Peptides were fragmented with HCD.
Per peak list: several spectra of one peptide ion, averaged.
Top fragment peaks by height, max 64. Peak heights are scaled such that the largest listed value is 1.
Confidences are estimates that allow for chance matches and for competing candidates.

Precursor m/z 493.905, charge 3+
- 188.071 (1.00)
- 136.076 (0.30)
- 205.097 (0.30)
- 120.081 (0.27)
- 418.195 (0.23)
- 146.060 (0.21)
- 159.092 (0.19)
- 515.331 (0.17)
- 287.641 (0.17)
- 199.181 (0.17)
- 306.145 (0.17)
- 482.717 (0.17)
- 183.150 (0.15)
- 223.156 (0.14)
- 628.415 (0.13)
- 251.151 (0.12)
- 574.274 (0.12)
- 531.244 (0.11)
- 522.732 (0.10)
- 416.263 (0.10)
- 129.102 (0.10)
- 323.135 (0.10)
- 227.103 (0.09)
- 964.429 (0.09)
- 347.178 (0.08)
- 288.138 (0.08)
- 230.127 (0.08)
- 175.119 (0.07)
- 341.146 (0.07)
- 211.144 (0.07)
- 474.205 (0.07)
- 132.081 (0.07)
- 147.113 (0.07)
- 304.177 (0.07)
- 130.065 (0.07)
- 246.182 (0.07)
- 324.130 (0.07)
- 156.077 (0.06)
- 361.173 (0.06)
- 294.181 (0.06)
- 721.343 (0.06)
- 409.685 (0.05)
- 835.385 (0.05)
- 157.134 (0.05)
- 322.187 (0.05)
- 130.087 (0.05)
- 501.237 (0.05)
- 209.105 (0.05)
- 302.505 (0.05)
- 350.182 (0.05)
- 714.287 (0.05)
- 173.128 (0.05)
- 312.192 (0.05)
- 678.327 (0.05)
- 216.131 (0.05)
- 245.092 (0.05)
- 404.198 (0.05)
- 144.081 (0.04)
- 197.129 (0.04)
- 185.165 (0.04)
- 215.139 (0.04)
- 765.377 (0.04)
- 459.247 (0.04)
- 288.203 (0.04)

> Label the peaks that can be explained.
immonium F: 120.08
immonium W: 159.09
int PL-28: 183.15
int LT-18: 197.13
y1: 205.10
int AH: 209.11
int PL: 211.14
int LT: 215.14
a2: 223.16
int EP: 227.10
b4^2+: 230.13
b2: 251.15
b5^2+: 287.64
y2-18: 288.14
int PLT-18: 294.18
b3-18: 304.18
y2: 306.15
int PLT: 312.19
b3: 322.19
int NEP-18: 323.14
int AHD: 324.13
int NEP: 341.15
b6^2+: 361.17
b7-17^2+: 409.69
b7^2+: 418.20
b4: 459.25
b8-17^2+: 474.21
b8^2+: 482.72
b9-17^2+: 522.73
b9^2+: 531.24
b5: 574.27
b6: 721.34
b7: 835.39
b8: 964.43

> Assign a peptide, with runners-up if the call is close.
HIAHDFNEPLTW (confidence 0.99)

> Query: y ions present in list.
y1 and y2.

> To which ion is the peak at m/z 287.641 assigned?
Peak m/z 287.641 -> b5^2+: the first 5 residues (HIAHD), charge 2+.

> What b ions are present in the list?
b2, b3, b4, b5, b6, b7, b8 and b9.